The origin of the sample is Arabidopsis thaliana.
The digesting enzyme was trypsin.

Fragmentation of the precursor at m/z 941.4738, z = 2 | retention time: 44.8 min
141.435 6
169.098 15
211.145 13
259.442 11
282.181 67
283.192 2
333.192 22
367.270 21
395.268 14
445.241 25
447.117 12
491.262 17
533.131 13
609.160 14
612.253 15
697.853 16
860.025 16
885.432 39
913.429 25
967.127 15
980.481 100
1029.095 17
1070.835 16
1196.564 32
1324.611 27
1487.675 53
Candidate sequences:
* IPALYQTDPSGTFSAWK	99%
Share of listed intensity explained: 72% | Cleavages seen: 8 of 16 | Source protein: Proteasome subunit alpha type-7-A (PAD1, P30186) | Taxon: Arabidopsis thaliana
Fragment annotation: 333.192 [y2 +WK], 491.262 [y4 +SA], 980.481 [y9], 1196.564 [y11 +TD], 1324.611 [y12 +Q], 1487.675 [y13 +Y], 211.145 [b2 +IP], 282.181 [b3 +A], 395.268 [b4 +L], 885.432 [b8-NH3], 367.270 [a4], 169.098 [int PA], 445.241 [int PALY]